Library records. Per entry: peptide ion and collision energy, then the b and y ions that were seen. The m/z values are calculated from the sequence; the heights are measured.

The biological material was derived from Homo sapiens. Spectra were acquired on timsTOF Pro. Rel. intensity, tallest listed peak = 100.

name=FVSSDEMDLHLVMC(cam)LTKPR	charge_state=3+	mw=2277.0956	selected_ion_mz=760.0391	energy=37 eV
Product m/z	rel. int.	ion
247.144	24	b(2)
272.172	7	y(2)
400.267	16	y(3)
627.844	27	y(10)++
665.278	10	b(6)
684.386	27	y(11)++
687.324	14	b(12)++
741.900	6	y(12)++
774.429	18	y(6)
871.941	31	y(14)++
905.470	23	y(7)
929.455	22	y(15)++
972.971	28	y(16)++
1004.538	8	y(8)
1016.487	100	y(17)++
1066.021	23	y(18)++
1117.622	22	y(9)
1504.681	11	b(13)

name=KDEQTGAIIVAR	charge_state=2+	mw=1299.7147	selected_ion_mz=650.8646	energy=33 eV
Product m/z	rel. int.	ion
345.224	50	y(3)
373.172	100	b(3)
458.309	36	y(4)
571.393	73	y(5)
602.278	49	b(5)
659.299	65	b(6)
699.451	78	y(7)
730.337	30	b(7)
800.499	59	y(8)
843.421	71	b(8)
928.557	42	y(9)
956.505	55	b(9)
1055.573	57	b(10)
1057.600	45	y(10)
1172.627	49	y(11)

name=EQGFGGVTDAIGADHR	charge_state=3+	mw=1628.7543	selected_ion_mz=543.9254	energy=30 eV
Product m/z	rel. int.	ion
427.205	73	y(3)
498.242	51	y(4)
555.263	100	y(5)
556.278	35	y(11)++
668.347	58	y(6)
675.310	22	b(7)
739.385	7	y(7)
854.411	20	y(8)

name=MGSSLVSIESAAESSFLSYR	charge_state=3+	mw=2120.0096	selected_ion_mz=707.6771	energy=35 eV
Product m/z	rel. int.	ion
685.367	51	y(5)
772.399	66	y(6)
823.407	100	y(15)++
859.431	55	y(7)
988.473	60	y(8)
1130.548	69	y(10)
1349.625	29	b(14)

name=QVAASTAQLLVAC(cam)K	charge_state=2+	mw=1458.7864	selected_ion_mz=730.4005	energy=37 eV
Product m/z	rel. int.	ion
307.143	42	y(2)
370.208	47	b(4)
378.181	63	y(3)
477.249	65	y(4)
558.288	35	b(6)
590.333	67	y(5)
629.325	28	b(7)
703.417	45	y(6)
757.384	27	b(8)
831.476	100	y(7)
870.468	48	b(9)
902.513	37	y(8)
1003.560	28	y(9)
1090.593	62	y(10)
1161.630	41	y(11)
1232.667	31	y(12)

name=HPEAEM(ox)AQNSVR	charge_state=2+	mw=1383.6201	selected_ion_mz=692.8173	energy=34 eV
Product m/z	rel. int.	ion
361.219	100	y(3)
435.199	83	b(4)
564.241	68	b(5)
674.358	62	y(6)
821.393	73	y(7)
1021.473	68	y(9)
1111.447	68	b(10)
1247.568	86	y(11)

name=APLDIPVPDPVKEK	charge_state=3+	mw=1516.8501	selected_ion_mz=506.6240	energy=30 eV
Product m/z	rel. int.	ion
276.155	23	y(2)
397.208	84	b(4)
404.250	21	y(3)
406.729	40	y(7)++
503.319	19	y(4)
510.292	45	b(5)
600.372	29	y(5)
607.345	25	b(6)
706.413	20	b(7)
715.398	23	y(6)
812.451	100	y(7)
911.520	15	y(8)
1008.572	42	y(9)

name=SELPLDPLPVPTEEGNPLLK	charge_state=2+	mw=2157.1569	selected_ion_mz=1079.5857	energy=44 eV
Product m/z	rel. int.	ion
427.219	47	b(4)
540.303	48	b(5)
584.377	56	y(5)
641.398	55	y(6)
655.330	100	b(6)
752.383	34	b(7)
865.467	72	b(8)
962.519	68	b(9)
1061.588	68	b(10)
1097.584	61	y(10)
1293.705	29	y(12)